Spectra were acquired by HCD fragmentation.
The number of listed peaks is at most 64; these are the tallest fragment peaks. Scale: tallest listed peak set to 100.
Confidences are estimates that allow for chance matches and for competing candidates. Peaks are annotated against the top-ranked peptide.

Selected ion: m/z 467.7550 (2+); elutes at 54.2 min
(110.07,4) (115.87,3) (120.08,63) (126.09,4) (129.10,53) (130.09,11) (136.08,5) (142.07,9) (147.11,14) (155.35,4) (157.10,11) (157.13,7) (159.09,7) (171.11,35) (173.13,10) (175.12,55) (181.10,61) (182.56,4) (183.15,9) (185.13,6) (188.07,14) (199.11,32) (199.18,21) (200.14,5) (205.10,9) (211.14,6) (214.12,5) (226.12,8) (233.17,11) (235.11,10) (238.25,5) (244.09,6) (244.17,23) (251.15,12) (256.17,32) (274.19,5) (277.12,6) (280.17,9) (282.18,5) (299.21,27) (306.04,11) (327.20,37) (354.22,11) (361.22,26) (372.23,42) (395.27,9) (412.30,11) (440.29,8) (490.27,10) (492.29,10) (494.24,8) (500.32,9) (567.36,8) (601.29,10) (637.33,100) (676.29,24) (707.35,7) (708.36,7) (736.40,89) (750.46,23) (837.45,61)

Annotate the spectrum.
175.12 y1 +R | 274.19 y2 +V | 361.22 y3 +S | 490.27 y4 +E | 637.33 y5 +F | 736.40 y6 +V | 837.45 y7 +T | 199.11 b2 +PT | 181.10 b2-H2O | 280.17 b3-H2O | 171.11 a2 | 277.12 FE internal | 120.08 immonium F

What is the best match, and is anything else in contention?
1. PTVFESVR	firm

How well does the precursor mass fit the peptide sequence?
The expected m/z is 467.7533, making the error +3.7 ppm.

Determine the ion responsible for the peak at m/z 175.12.
Identity of m/z 175.12: y1 - the last residue (R), charge 1+.

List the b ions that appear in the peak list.
b2.